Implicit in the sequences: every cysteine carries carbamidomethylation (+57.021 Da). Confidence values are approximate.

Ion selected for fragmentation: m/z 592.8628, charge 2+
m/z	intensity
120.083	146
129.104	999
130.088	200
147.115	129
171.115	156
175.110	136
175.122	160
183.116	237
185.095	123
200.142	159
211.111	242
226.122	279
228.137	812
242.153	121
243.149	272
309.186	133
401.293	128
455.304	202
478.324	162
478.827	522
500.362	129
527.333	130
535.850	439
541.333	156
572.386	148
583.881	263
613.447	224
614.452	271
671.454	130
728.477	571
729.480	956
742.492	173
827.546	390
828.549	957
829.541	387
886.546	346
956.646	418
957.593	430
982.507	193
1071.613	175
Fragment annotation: 129.104 is y1-18, 130.088 is y1-17, 147.115 is y1, 200.142 is a2, 211.111 is b2-17, 228.137 is b2, 572.386 is y5, 671.454 is y6, 742.492 is y7, 886.546 is y9, 957.593 is y10
Assignment: INAGSAVVNVLK (confidence 0.99)
Mods: none | Formula: C52H93N15O16 | Calculated mass: 1183.6925 Da | Explained intensity: 31% | Bonds covered: 6 of 11 | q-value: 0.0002 | Precursor neutral mass: 1183.711 Da | Stretches of unproven order: I1-N2, G4-S5, V8-L11
Probably mixed in: INKVDLVILR, 2+, precursor 591.89. Ions: 175.122 is y1, 401.293 is y3, 455.304 is b4, 500.362 is y4, 613.447 is y5, 728.477 is y6, 827.546 is y7

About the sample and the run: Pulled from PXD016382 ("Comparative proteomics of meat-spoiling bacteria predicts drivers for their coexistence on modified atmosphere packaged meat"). The sample: material: bacterial cells; medium: meat simulation medium; time: exponential growth phase. Peptides were produced with trypsin as the protease. Precursors were fragmented using HCD; instrument: Q Exactive HF-X.